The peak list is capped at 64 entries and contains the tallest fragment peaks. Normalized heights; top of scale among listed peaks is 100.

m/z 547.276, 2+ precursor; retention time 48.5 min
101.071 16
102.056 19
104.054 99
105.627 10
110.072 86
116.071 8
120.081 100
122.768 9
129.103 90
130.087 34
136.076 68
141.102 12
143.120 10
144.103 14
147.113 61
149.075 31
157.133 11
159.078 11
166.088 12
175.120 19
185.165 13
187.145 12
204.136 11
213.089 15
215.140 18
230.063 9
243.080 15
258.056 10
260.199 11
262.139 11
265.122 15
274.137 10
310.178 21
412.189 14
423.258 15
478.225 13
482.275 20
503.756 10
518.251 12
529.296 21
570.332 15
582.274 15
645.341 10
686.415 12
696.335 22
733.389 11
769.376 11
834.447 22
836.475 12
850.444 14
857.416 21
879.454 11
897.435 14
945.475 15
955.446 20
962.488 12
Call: MQTYFLYK (99%)
Modifications: none
Formula: C53H76N10O13S
Monoisotopic mass: 1092.5314 Da
Matched intensity: 49%
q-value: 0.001
From protein: tRNA-splicing endonuclease subunit SEN34 (SEN34, P39707)
Protein's organism: Saccharomyces cerevisiae
Order taken from the database: none
Assignments: y1+ +K 147.113 | y2+ +Y 310.178 | y3+ +L 423.258 | y4+ +F 570.332 | y5+ +Y 733.389 | y6+ +T 834.447 | y7+ +Q 962.488 | y1-H2O+ 129.103 | y1-NH3+ 130.087 | y7-NH3+ 945.475 | b2-NH3+ 243.080 | TYF internal 412.189 | Imm-Q 101.071 | Imm-M 104.054 | Imm-F 120.081 | Imm-Y 136.076

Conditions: The specimen is from Saccharomyces cerevisiae. The sample: material: mitochondria; genotype: wild type; method: Orbitrap Exploris 480, DDA positive mode. The digestion used trypsin. Fragmentation was done with HCD.